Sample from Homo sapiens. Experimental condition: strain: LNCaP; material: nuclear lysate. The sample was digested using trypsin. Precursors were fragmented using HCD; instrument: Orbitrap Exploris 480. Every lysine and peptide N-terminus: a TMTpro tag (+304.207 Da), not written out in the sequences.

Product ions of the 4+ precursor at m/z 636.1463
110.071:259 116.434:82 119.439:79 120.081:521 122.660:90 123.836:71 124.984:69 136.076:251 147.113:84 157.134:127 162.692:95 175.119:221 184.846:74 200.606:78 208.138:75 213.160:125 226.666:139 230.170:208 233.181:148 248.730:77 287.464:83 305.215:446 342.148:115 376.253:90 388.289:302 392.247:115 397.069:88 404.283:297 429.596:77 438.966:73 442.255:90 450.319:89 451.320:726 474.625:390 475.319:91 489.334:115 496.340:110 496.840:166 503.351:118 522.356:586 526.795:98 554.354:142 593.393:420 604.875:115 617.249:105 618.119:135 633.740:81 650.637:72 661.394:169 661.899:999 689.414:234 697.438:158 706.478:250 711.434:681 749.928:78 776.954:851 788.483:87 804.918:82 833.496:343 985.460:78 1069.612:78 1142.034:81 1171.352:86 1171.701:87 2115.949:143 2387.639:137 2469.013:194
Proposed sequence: VVGKDTNVMLVALAAK
Confidence: 0.99
Not ruled out: n/a
PTMs: only the fixed ones
Molecular formula: C96[13C]21H204N22[15N]6O30S
Error: +0.6 ppm
Intensity explained: 48%
Bond coverage: 13 of 15
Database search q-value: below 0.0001
From protein: Cytoskeleton-associated protein 5 (CKAP5, Q14008)
Position in protein: 327-342
Protein's organism: Homo sapiens
Neutral mass: 2540.556 Da
Marked peaks: 213.160 int LV, 305.215 intact tag, 404.283 b1, 451.320 y1, 496.840 b4^2+, 503.351 b2, 522.356 y2, 554.354 b5^2+, 593.393 y3, 604.875 b6^2+, 661.899 b7^2+, 706.478 y4, 711.434 b8^2+, 776.954 b9^2+, 833.496 b10^2+